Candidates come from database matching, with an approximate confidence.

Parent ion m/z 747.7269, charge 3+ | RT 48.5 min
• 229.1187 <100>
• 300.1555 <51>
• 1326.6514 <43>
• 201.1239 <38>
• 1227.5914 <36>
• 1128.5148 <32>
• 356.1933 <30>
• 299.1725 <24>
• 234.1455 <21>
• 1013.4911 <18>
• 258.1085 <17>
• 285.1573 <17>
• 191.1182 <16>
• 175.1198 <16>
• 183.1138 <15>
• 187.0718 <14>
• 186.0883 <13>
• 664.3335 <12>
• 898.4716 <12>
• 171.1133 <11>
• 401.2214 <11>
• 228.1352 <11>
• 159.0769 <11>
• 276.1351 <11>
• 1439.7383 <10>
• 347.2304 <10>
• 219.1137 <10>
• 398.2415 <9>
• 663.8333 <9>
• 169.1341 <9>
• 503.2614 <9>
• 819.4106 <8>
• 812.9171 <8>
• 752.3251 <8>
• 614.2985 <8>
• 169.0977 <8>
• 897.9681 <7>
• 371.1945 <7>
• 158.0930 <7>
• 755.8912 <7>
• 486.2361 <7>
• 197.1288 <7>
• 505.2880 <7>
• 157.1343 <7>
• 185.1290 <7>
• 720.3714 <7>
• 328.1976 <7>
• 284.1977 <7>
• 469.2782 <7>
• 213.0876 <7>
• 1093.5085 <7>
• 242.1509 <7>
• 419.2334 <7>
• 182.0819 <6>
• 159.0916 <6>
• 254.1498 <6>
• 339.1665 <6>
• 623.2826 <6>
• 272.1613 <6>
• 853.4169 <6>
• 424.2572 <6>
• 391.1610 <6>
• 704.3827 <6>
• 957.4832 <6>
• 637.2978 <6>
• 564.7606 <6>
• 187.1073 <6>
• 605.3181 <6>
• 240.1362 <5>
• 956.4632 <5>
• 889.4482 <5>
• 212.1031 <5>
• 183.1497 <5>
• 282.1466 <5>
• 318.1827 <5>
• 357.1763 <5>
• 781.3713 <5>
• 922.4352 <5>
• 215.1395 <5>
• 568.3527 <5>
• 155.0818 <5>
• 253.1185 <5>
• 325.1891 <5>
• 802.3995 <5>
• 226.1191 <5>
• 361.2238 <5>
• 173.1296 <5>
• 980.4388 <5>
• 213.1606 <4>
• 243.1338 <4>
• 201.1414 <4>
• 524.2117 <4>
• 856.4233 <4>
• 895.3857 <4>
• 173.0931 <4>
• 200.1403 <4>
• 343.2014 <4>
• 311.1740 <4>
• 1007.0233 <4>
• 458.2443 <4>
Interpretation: LDAFGLNAIVVDGHDVEELSK
ID confidence: near certain, 99%
Mods: none
Explained intensity: 70%
Measured neutral mass: 2240.159 Da
Ions assigned: 157.1343 [int AI-CO] | 158.0930 [int NA-CO] | 159.0769 [int DA-CO] | 171.1133 [int GL] | 185.1290 [int AI] | 186.0883 [int NA] | 187.0718 [int DA] | 191.1182 [int AF-CO] | 200.1403 [int LN-CO] | 201.1239 [a2] | 213.1606 [int IV] | 215.1395 [int EL-CO] | 219.1137 [int AF] | 228.1352 [int LN] | 229.1187 [b2] | 234.1455 [y2] | 243.1338 [int EL] | 272.1613 [a3] | 276.1351 [int AFG] | 282.1466 [b3-H2O] | 284.1977 [int AIV] | 285.1573 [int GLN] | 299.1725 [int LNA] | 300.1555 [b3] | 318.1827 [int FGL] | 347.2304 [y3] | 356.1933 [int GLNA] | 371.1945 [int VVDG] | 391.1610 [int DAFG] | 398.2415 [int NAIV] | 486.2361 [b5-H2O] | 564.7606 [y10 2+] | 605.3181 [y5] | 614.2985 [y11 2+] | 663.8333 [y12 2+] | 664.3335 [y12 2+ M+1] | 704.3827 [y6] | 720.3714 [y13 2+] | 755.8912 [y14 2+] | 802.3995 [b8] | 812.9171 [y15 2+] | 819.4106 [y7] | 889.4482 [y17-NH3 2+] | 897.9681 [y17 2+] | 898.4716 [b9-NH3] | 956.4632 [y8] | 1007.0233 [y19 2+] | 1013.4911 [y9] | 1128.5148 [y10] | 1227.5914 [y11] | 1326.6514 [y12] | 1439.7383 [y13]

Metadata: Protease used: trypsin. Analysis was carried out on Q Exactive HF.